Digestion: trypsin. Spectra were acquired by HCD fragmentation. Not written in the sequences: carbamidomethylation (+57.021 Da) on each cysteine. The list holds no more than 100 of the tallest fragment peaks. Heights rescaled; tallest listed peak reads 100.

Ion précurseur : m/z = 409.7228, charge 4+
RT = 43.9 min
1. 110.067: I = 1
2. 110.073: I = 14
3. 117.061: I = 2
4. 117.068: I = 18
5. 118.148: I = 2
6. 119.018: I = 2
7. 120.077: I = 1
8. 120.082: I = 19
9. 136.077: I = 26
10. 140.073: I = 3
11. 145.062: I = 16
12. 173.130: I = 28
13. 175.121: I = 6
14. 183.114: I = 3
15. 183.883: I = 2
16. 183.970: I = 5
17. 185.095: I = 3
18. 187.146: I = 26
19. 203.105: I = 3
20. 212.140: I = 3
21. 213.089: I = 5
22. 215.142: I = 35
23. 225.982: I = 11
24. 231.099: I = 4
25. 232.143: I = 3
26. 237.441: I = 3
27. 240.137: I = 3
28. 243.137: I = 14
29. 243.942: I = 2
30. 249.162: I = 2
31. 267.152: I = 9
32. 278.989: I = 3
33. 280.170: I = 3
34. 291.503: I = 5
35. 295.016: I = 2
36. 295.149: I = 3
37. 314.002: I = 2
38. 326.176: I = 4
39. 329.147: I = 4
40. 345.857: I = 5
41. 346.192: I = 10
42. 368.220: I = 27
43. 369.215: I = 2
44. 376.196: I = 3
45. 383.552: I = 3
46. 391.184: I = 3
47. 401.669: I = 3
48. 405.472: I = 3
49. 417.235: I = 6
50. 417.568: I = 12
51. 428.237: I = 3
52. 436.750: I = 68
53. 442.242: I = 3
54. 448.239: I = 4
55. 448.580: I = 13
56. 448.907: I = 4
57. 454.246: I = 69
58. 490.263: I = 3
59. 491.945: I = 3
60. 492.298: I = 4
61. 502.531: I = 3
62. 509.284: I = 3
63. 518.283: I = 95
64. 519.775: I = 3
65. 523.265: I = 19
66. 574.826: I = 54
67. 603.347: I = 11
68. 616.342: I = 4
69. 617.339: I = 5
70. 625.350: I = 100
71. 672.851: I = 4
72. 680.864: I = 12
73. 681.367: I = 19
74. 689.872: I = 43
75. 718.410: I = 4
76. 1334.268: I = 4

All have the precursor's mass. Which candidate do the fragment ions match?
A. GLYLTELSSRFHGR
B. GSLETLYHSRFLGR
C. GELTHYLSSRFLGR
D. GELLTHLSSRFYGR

It is B, GSLETLYHSRFLGR. Per candidate, the matched b and y ions number 2 for A, 14 for B, 4 for C and 3 for D.

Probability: 0.99
Assigned peaks:
110.073  H immonium
117.068  a(2)
120.082  F immonium
136.077  Y immonium
145.062  b(2)
175.121  y(1)
187.146  TL-CO internal
203.105  ET-CO internal
213.089  ET-H2O internal
215.142  TL internal
231.099  ET internal
232.143  y(2)
240.137  b(3)-H2O
243.137  LE internal
291.503  y(7)³⁺
345.857  y(8)³⁺
368.220  y(6)²⁺
383.552  y(9)³⁺
405.472  parent-NH3⁴⁺
417.235  y(10)³⁺
428.237  y(7)-NH3²⁺
436.750  y(7)²⁺
492.298  y(4)
518.283  y(8)²⁺
574.826  y(9)²⁺
616.342  y(10)-H2O²⁺
625.350  y(10)²⁺
680.864  y(11)-H2O²⁺
681.367  y(11)-H2O²⁺ M+1
689.872  y(11)²⁺
718.410  y(6)-NH3